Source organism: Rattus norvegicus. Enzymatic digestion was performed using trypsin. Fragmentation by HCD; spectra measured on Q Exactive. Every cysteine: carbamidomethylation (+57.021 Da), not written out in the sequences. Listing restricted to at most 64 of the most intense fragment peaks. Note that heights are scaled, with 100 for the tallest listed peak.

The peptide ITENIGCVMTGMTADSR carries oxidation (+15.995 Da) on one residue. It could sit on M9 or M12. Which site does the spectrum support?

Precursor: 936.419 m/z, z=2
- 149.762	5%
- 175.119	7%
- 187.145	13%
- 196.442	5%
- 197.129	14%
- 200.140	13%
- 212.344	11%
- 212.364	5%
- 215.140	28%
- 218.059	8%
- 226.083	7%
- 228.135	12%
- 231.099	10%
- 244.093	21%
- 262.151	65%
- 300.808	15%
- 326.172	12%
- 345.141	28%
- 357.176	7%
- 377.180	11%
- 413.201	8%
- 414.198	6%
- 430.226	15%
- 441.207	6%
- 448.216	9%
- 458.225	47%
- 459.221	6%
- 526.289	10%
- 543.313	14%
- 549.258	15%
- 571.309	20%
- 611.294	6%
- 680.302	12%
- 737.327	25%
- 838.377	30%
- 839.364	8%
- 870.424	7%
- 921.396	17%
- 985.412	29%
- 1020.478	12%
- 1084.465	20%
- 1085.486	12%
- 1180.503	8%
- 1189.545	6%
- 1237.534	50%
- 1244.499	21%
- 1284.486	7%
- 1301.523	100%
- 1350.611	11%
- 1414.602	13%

Looking at y6 at 680.302, y7 at 737.327 and y8 at 838.377, the match is with M9, not with M12. ITENIGCVM(+15.99)TGMTADSR, modified at M9.

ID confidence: very strong
Marked peaks:
m/z 175.12: y1
m/z 187.15: a2
m/z 197.13: b2-H2O
m/z 200.14: internal NI-CO
m/z 215.14: b2
m/z 218.06: internal GC
m/z 226.08: internal EN-H2O
m/z 228.14: internal NI
m/z 231.10: internal TE
m/z 244.09: internal EN
m/z 262.15: y2
m/z 326.17: b3-H2O
m/z 345.14: internal TEN
m/z 357.18: internal ENI
m/z 377.18: y3
m/z 414.20: internal ENIG
m/z 430.23: a4
m/z 441.21: b4-NH3
m/z 448.22: y4
m/z 458.23: b4
m/z 543.31: a5
m/z 549.26: y5
m/z 571.31: b5
m/z 611.29: b6-NH3
m/z 680.30: y6
m/z 737.33: y7
m/z 838.38: y8
m/z 985.41: y9
m/z 1020.48: y10-CH4SO
m/z 1084.47: y10
m/z 1180.50: y11-CH4SO
m/z 1237.53: y12-CH4SO
m/z 1244.50: y11
m/z 1284.49: y12-NH3
m/z 1301.52: y12
m/z 1350.61: y13-CH4SO
m/z 1414.60: y13